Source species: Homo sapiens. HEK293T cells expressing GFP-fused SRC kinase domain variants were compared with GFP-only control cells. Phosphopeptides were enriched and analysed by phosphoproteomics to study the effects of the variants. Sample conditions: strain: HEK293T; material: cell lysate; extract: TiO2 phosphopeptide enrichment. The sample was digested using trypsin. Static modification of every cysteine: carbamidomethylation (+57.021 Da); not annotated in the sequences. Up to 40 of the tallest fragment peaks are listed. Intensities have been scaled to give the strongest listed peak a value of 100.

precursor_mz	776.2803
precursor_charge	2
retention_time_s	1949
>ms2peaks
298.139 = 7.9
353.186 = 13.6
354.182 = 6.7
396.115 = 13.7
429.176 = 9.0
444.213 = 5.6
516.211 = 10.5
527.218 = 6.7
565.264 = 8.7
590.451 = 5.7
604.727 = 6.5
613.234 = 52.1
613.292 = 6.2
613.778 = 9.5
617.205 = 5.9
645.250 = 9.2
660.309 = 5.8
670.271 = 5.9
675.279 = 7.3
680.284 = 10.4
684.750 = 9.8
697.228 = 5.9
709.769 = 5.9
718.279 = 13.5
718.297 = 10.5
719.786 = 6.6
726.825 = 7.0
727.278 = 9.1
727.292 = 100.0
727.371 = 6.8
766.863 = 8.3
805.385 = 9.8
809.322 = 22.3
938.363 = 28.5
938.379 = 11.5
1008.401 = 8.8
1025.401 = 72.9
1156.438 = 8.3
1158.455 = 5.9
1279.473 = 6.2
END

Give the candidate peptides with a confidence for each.
DLS(ph)MSEEDQMMR [99%]

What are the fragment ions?
727.29 [precursor-H3PO4++], 1025.40 [y8], 613.23 [y10-H3PO4++], 938.36 [y7], 809.32 [y6], 396.12 [b3], 516.21 [b5-H3PO4], 680.28 [y5], 645.25 [b6-H3PO4], 429.18 [b4-H3PO4], 565.26 [y4], 1156.44 [y9], 298.14 [b3-H3PO4], 1279.47 [b11-H3PO4], 709.77 [y11-H2O++]